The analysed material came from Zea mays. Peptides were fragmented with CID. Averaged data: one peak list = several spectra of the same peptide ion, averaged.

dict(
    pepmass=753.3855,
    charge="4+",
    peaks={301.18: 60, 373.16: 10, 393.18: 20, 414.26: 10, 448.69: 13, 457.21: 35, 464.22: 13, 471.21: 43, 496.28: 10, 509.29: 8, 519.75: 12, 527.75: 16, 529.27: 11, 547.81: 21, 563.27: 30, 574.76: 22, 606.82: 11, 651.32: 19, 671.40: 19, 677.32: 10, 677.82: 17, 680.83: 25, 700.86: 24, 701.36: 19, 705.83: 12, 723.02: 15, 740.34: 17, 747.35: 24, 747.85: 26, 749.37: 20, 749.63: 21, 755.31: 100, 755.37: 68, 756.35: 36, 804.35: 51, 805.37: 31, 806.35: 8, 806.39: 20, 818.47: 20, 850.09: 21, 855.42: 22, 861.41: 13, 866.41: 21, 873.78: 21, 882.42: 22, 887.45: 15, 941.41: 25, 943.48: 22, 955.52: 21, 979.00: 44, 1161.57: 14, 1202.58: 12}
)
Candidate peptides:
1. SPAHAPENHIAIDGTVVVSC[+57.0215]HFGLSLPGK, probability 0.99
Share of listed intensity explained: 52% | Order taken from the database: S1-H4, P6-N8, I12-D13, S19-C20, G23-S25, P27-K29
Peak labels: 301.18 is y(3) | 373.16 is internal DGTV | 393.18 is b(4) | 414.26 is y(4) | 464.22 is b(5) | 471.21 is b(9)^2 | 527.75 is b(10)^2 | 563.27 is b(11)^2 | 651.32 is y(12)^2 | 671.40 is y(7) | 677.32 is b(13)^2 | 700.86 is y(13)^2 | 701.36 is y(13)^2+i | 705.83 is b(14)^2 | 747.35 is b(15)-H2O^2 | 747.85 is b(15)-NH3^2 | 756.35 is b(15)^2 | 804.35 is b(8) | 818.47 is y(8) | 855.42 is b(17)^2 | 866.41 is b(25)^3 | 941.41 is b(9) | 943.48 is y(18)^2 | 955.52 is y(9) | 979.00 is y(19)^2 | 1202.58 is y(11)